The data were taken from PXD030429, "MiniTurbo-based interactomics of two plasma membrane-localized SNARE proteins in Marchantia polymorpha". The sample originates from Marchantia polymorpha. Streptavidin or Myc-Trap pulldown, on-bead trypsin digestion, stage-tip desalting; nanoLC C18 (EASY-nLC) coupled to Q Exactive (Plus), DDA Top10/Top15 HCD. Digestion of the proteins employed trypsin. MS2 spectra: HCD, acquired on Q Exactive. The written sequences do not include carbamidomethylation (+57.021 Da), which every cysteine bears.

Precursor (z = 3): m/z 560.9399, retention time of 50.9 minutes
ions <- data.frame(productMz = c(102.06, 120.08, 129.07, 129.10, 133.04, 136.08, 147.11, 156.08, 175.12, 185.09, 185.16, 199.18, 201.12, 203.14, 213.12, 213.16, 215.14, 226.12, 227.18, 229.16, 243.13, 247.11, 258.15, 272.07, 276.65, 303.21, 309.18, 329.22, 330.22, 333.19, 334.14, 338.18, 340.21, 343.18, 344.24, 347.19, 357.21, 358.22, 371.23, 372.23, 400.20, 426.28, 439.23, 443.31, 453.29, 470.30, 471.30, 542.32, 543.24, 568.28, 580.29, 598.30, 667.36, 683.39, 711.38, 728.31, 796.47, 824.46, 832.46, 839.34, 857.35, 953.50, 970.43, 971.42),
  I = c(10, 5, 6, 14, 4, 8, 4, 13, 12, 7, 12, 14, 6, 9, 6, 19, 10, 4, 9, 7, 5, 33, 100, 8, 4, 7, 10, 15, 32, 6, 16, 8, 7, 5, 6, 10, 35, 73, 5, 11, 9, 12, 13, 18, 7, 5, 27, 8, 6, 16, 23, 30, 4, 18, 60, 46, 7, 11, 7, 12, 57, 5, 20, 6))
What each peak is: 175.12 -> y1 +R; 338.18 -> y2 +Y; 439.23 -> y3 +T; 568.28 -> y4 +E; 728.31 -> y5 +C; 857.35 -> y6 +E; 970.43 -> y7 +I; 343.18 -> b3 +RGE; 400.20 -> b4 +G; 598.30 -> b6 +PT; 711.38 -> b7 +L; 824.46 -> b8 +I; 953.50 -> b9 +E; 839.34 -> y6-H2O; 580.29 -> b6-H2O; 347.19 -> b7-H2O 2+; 683.39 -> a7; 796.47 -> a8; 102.06 -> imm(E); 133.04 -> imm(C(cam)); 136.08 -> imm(Y)
Sequences that fit:
1. RGEGPTLIECETYR (prob. 0.99)
Modified residues: only the fixed ones
Monoisotopic mass: 1679.7937 Da
Intensity explained: 38%
Bonds covered: 10 of 13
Taxon: Marchantia polymorpha
Observed mass: 1679.798 Da